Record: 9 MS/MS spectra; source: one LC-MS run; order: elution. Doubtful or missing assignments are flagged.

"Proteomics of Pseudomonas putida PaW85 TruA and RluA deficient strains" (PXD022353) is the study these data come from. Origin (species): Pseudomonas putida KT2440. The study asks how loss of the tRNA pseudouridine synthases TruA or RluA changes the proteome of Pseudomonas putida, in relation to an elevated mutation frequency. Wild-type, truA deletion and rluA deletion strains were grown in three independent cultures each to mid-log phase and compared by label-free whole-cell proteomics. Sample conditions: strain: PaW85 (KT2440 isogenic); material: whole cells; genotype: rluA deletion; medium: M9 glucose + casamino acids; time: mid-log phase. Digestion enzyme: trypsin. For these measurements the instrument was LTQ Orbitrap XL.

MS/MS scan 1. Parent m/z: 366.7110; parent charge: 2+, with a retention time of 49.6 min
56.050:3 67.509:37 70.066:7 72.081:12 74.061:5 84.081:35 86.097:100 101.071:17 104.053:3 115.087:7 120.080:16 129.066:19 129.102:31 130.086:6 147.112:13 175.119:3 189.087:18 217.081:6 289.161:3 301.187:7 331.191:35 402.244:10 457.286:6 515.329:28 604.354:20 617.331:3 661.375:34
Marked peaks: 147.11 (y_1 +K) | 301.19 (y_3 +PG) | 457.29 (y_4 +R) | 604.35 (y_5 +F) | 661.38 (y_6 +G) | 331.19 (y_6 2+) | 129.07 (b_2 +AG) | 129.10 (y_1-H2O) | 130.09 (y_1-NH3) | 101.07 (a_2) | 70.07 (P immonium) | 84.08 (K-NH3 immonium) | 120.08 (F immonium)
Call: AGFRPGK
Estimated confidence: 99%
Mods: none | Mass error: -0.6 ppm | Matched intensity: 51%

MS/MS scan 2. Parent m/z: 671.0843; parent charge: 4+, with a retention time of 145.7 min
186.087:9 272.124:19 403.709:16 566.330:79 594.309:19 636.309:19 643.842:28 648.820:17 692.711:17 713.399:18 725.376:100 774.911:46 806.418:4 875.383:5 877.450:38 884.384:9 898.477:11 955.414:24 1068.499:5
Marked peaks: 594.31 (y_10 2+) | 643.84 (y_11 2+ +V) | 725.38 (y_12 2+ +Y) | 774.91 (y_13 2+ +V) | 875.38 (b_7) | 713.40 (y_6-H2O) | 186.09 (internal GQ)
Call: IPAWYDEAGQVYVGRNEEEVRAK picked at isotope +2
Estimated confidence: 60%

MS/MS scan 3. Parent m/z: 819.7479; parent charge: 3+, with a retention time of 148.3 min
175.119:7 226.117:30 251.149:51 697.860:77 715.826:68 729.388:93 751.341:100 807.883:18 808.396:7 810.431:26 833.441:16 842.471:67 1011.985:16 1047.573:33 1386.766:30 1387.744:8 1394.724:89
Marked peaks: 175.12 (y_1 +R) | 729.39 (y_7) | 842.47 (y_8 +L) | 715.83 (b_13 2+) | 751.34 (b_14 2+ +A) | 807.88 (b_15 2+ +L) | 251.15 (internal LH)
Call: LSALHHDHAEGFDALLGESPAIR picked at isotope +1
Estimated confidence: 60%

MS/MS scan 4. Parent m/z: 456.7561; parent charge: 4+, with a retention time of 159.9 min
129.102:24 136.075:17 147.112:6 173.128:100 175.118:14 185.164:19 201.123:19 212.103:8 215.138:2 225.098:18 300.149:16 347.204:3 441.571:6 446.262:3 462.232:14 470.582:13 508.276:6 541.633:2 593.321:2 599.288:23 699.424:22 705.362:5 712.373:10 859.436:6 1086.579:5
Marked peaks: 175.12 (y_1 +R) | 347.20 (y_3 +TA) | 462.23 (y_4 +D) | 599.29 (y_5 +H) | 300.15 (y_5 2+) | 712.37 (y_6 +L) | 859.44 (y_7 +F) | 1086.58 (y_9 +NI) | 593.32 (y_10 2+ +V) | 441.57 (y_11 3+ +H) | 705.36 (y_12 2+ +S) | 470.58 (y_12 3+) | 508.28 (y_13 3+ +L) | 201.12 (b_2 +SI) | 173.13 (a_2) | 225.10 (internal SH)
Call: SIVLSHVNIFLHDTAR picked at isotope +2
Estimated confidence: 99%
Mods: none | Matched intensity: 72%

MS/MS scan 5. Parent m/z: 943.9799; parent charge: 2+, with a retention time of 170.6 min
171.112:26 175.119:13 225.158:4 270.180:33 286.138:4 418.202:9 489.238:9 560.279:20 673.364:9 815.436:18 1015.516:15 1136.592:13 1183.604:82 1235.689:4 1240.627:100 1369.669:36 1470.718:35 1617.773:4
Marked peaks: 175.12 (y_1 +R) | 418.20 (y_4 +GAD) | 489.24 (y_5 +A) | 560.28 (y_6 +A) | 673.36 (y_7 +L) | 815.44 (y_9 +AA) | 1015.52 (y_11 +AE) | 1183.60 (y_13 +PA) | 1240.63 (y_14 +G) | 1369.67 (y_15 +Q[+0.9840]) | 1470.72 (y_16 +T) | 1617.77 (y_17 +F) | 171.11 (b_2 +VA) | 270.18 (b_3 +V)
Call: VAVFTQ[+0.9840]GPAAEAALAAGADR
Estimated confidence: 99%
Mods: deamidation on Q6 | Mass error: -4.3 ppm | Matched intensity: 94%

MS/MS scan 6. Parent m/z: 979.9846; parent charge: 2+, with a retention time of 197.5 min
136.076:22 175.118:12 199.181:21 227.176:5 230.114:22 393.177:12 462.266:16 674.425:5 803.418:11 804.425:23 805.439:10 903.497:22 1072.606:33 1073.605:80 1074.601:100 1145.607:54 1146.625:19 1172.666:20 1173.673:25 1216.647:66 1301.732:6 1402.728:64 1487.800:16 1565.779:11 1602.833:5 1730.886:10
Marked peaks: 175.12 (y_1 +R) | 462.27 (y_4 +STV) | 674.43 (y_6 +LV) | 1145.61 (y_11) | 1216.65 (y_12 +A) | 1402.73 (y_13 +W) | 1565.78 (y_14 +Y) | 230.11 (b_3 +TGA) | 393.18 (b_4 +Y) | 136.08 (Y immonium)
Call: TGAYYWAADDAVLVSTVR picked at isotope +1
Estimated confidence: 90%
Mods: none | Matched intensity: 41%

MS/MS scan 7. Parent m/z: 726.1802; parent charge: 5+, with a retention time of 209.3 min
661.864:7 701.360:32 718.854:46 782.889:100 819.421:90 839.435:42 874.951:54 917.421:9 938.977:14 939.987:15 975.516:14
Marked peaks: 701.36 (y_13 2+) | 782.89 (y_14 2+ +Y) | 839.44 (y_15 2+ +L) | 874.95 (y_16 2+ +A) | 938.98 (y_17 2+ +Q) | 661.86 (b_12 2+) | 819.42 (b_15 2+ +EAD) | 939.99 (b_17 2+ +IQ) | 975.52 (b_18 2+ +A)
Call: IKDLPADKQAEIEADIQALYAERPALAMVNSDK
Estimated confidence: 55%

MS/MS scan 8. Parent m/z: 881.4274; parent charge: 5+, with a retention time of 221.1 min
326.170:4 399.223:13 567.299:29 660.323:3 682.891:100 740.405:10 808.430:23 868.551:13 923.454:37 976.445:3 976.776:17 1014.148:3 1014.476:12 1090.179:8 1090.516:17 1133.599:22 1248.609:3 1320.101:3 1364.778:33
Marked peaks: 808.43 (y_7) | 923.45 (y_8 +D) | 1133.60 (y_10 +PL) | 567.30 (y_10 2+) | 1248.61 (y_11 +D) | 976.45 (b_27 3+) | 1014.15 (b_28 3+ +I) | 1090.18 (b_30 3+ +ID) | 326.17 (internal IDP) | 976.78 (b_27 3+ isotope) | 1014.48 (b_28 3+ isotope) | 1090.52 (b_30 3+ isotope)
Call: AYPNHSIQGEETGLHAGSGEEGKDYLWIIDPLDGTTNFLR picked at isotope +2
Estimated confidence: 55%

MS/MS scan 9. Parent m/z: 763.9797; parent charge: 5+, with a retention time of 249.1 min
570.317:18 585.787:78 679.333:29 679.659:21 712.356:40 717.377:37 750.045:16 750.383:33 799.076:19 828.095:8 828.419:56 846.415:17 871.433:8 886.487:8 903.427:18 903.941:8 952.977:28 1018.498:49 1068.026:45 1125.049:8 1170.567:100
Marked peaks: 871.43 (y_7) | 1170.57 (y_10 +PMA) | 585.79 (y_10 2+) | 903.43 (y_16 2+) | 952.98 (y_17 2+ +V) | 1018.50 (y_18 2+ +M) | 679.33 (y_18 3+) | 1068.03 (y_19 2+ +V) | 712.36 (y_19 3+) | 750.05 (y_20 3+ +I) | 799.08 (y_21 3+ +F) | 828.10 (y_22 3+ +S) | 570.32 (b_5) | 717.38 (b_6 +F) | 750.38 (y_20 3+ isotope)
Call: VVIEEFLDGEEASFIVMVDGHNVLPMATSQDHKR picked at isotope +3
Estimated confidence: 90%
Mods: none | Matched intensity: 82%